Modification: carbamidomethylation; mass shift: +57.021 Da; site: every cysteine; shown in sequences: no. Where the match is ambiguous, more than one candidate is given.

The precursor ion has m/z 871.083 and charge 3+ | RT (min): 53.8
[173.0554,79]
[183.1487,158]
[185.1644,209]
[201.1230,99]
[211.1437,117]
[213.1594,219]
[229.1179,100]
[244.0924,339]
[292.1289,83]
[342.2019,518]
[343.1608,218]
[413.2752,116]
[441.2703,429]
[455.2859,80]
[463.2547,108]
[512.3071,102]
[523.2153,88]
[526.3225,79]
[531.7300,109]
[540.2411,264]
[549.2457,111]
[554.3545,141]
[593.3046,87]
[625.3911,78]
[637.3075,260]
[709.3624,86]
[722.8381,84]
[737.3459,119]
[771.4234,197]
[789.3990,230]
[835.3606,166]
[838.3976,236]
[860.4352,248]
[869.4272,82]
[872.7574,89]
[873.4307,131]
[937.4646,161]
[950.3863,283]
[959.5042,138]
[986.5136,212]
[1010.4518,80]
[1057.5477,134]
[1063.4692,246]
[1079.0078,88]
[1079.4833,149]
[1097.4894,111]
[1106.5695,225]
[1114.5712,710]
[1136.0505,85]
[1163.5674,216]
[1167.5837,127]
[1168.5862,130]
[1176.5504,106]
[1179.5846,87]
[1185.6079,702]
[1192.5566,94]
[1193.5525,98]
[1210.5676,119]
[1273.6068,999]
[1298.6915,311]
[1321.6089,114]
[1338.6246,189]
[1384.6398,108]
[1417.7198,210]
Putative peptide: QDLHVSDSQSLQPLLDCGDNEIK
Reliability: 0.90
Modifications: only the fixed ones
Theoretical neutral mass: 2610.2232 Da
Matched intensity: 37%
Cleavages seen: 10 of 22
Residues whose order the peaks leave open: Q1-D2, L3-V5, S6-Q9, C17-K23
Matched peaks:
- 244.0924: b2
- 342.2019: internal-LLD
- 540.2411: b10-H2O++
- 549.2457: b10++
- 593.3046: b5
- 637.3075: y11++
- 835.3606: y7
- 950.3863: y8
- 1010.4518: b9
- 1063.4692: y9
- 1079.4833: b10-H2O
- 1097.4894: b10
- 1176.5504: y10
- 1192.5566: b11-H2O
- 1193.5525: b11-H2O isotope
- 1210.5676: b11
- 1273.6068: y11
- 1321.6089: b12-NH3
- 1338.6246: b12
- 1384.6398: y12-NH3

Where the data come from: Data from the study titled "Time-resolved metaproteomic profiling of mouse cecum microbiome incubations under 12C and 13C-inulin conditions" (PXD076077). The proteins underwent trypsin digestion. The spectra come from Orbitrap Fusion, and fragmentation was by HCD.